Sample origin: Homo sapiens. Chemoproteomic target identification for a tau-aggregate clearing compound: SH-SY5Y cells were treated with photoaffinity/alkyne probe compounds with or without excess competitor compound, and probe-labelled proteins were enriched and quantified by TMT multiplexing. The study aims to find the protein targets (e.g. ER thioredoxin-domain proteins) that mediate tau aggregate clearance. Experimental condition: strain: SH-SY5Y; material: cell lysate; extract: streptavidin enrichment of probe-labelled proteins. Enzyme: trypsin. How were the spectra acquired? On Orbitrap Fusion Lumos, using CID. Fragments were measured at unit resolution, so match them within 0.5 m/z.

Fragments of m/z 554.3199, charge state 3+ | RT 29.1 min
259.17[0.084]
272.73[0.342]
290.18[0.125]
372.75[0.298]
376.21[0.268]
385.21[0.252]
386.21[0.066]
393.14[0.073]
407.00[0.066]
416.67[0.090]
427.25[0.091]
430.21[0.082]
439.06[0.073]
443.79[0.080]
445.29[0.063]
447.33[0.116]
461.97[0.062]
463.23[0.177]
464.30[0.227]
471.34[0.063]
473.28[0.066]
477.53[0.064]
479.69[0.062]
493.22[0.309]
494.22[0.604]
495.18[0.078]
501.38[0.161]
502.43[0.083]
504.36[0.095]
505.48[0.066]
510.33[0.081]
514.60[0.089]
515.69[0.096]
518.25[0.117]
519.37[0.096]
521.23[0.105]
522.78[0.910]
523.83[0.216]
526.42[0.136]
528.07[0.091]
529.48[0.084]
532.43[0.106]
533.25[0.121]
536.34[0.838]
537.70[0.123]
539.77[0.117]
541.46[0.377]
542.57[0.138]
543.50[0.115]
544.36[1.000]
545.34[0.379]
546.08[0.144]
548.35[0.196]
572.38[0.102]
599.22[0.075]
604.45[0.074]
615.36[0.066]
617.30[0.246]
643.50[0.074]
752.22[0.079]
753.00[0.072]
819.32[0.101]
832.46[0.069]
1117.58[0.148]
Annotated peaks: 272.73 y3 2+, 376.21 y1, 430.21 y2-NH3, 447.33 y2, 471.34 b8-H2O 2+, 522.78 y9 2+, 526.42 y3-H2O, 544.36 y3, 545.34 y3 isotope, 548.35 prec-H2O 3+, 615.36 y4, 617.30 b4, 643.50 b12 2+, 1117.58 b10
Candidate peptides:
  ATSK(tmt)PMGGSAPAK(tmt) [0.75]
  other [0.25]
Measured neutral mass: 1659.938 Da